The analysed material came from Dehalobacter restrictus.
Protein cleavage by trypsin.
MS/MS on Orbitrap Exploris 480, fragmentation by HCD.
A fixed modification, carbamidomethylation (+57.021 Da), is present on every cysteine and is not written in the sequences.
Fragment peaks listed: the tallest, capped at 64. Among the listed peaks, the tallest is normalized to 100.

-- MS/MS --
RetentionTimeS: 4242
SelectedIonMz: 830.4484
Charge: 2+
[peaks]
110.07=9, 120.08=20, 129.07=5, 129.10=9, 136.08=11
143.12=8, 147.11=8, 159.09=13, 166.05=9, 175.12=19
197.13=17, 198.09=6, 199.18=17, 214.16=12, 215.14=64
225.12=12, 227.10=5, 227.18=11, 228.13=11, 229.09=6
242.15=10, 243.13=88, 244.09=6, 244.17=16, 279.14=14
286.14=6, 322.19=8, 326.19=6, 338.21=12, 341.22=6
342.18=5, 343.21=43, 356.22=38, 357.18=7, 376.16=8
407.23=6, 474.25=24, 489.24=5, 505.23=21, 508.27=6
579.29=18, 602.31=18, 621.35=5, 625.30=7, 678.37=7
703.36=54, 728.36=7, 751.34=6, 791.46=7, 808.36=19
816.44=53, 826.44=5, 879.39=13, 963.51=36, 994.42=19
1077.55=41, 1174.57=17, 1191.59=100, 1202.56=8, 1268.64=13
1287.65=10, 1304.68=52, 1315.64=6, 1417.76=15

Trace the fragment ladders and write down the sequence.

The 2+ precursor at m/z 830.4484 corresponds to a neutral mass of 1658.882 Da.

y series (read from the C-terminus; start 19.018, water plus a proton):
y1 175.12: +156.10 = R
y3 343.21: +168.09 = a gap that fits A + P (order open)
y4 474.25: +131.04 = M
y5 602.31: +128.06 = Q
y6 703.36: +101.05 = T
y7 816.44: +113.08 = L/I
y8 963.51: +147.07 = F
y9 1077.55: +114.04 = N
y10 1191.59: +114.04 = N
y11 1304.68: +113.09 = L/I
y12 1417.76: +113.08 = L/I
From the last y ion to the intact peptide (MH+): 242.13 = a gap that fits E + L/I, or K + N (order open)

b series (read from the N-terminus; start 1.007, a proton):
b2 243.13: +242.12 = a gap that fits E + L/I, or K + N (order open)
b3 356.22: +113.09 = L/I

Putting the steps together: [242.12]LLNNFLTQM[168.09]R. This is not a full sequence. Each L may be isoleucine.

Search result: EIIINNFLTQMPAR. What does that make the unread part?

- EI: calculated 242.127, observed 242.12
- PA: calculated 168.090, observed 168.09
The peptide's calculated mass is 1658.881 Da.

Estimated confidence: 0.99
Assigned peaks: 1191.59 (y10), 243.13 (b2), 215.14 (a2), 703.36 (y6), 816.44 (y7), 1304.68 (y11), 343.21 (y3), 1077.55 (y9), 356.22 (b3), 963.51 (y8), 474.25 (y4), 120.08 (immonium F), 175.12 (y1), 602.31 (y5), 1174.57 (y10-NH3), 199.18 (internal II-CO), 1417.76 (y12), 225.12 (b2-H2O), 338.21 (b3-H2O), 227.18 (internal II), 228.13 (internal IN), 1287.65 (y11-NH3), 376.16 (internal NNF), 326.19 (y3-NH3), 341.22 (internal IIN), 229.09 (internal NN), 489.24 (internal INNF), 342.18 (internal INN), 826.44 (b7-H2O)